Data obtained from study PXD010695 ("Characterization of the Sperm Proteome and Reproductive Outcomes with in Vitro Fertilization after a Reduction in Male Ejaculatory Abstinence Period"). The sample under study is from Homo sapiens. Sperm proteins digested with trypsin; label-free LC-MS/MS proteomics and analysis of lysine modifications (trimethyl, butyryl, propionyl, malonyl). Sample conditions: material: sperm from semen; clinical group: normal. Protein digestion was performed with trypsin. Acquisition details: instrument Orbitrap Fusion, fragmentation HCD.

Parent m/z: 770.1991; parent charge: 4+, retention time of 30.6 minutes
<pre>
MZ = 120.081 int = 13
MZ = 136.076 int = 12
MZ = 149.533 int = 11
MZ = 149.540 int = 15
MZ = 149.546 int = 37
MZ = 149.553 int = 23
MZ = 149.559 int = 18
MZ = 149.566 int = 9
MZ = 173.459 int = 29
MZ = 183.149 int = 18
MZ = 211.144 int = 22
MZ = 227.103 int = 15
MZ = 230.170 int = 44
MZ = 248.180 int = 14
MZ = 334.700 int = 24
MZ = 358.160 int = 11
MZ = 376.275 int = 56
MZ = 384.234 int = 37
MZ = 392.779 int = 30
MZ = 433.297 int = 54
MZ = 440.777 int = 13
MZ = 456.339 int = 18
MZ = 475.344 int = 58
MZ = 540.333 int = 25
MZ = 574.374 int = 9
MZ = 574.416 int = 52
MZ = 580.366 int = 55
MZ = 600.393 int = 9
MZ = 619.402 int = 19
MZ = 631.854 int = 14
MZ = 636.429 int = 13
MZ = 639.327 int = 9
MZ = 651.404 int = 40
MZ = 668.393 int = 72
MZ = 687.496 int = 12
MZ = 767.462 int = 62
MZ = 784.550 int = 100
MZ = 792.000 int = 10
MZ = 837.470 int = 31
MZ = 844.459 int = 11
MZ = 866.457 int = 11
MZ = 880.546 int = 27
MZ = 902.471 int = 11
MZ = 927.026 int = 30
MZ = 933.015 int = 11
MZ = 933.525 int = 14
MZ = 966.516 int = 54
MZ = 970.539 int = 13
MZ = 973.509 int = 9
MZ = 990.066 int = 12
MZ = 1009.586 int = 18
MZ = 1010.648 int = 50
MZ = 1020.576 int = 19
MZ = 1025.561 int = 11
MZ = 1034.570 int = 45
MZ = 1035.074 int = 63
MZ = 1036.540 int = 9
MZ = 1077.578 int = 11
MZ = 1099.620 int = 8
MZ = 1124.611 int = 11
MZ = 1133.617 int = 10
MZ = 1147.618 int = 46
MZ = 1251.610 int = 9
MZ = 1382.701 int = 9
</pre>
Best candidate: [+229.1629]-GGPVQVLEDEELK[+229.1629]SQPEPLVVK[+229.1629]
Confidence: almost certain, 99%
Modified residues: a TMT 6/10/11-plex tag on the N-terminus, a TMT 6/10/11-plex tag on K13 and a TMT 6/10/11-plex tag on K22 | Molecular formula: C130[13C]12H236N29[15N]3O42 | Precursor error: +1.4 ppm | Explained intensity: 57% | Backbone bonds with an ion: 16 of 21 | From protein: Methanethiol oxidase (SELENBP1, Q13228)
Peak labels:
y1: 376.28
y2: 475.34
y3: 574.42
y4: 687.50
y5: 784.55
y5^2: 392.78
y7: 1010.65
y10^2: 792.00
y15^2: 1099.62
b4: 540.33
b5: 668.39
b6: 767.46
b7: 880.55
b8: 1009.59
b9: 1124.61
b11: 1382.70
b13^2: 927.03
b14^2: 970.54
b15^2: 1034.57
b17^2: 1147.62
b15-18^2: 1025.56
int(PL-28): 183.15
int(PL): 211.14
int(PE): 227.10
int(LED): 358.16
int(ELK[+229.1629]): 600.39
cleaved tag: 230.17
b15^2 isotope: 1035.07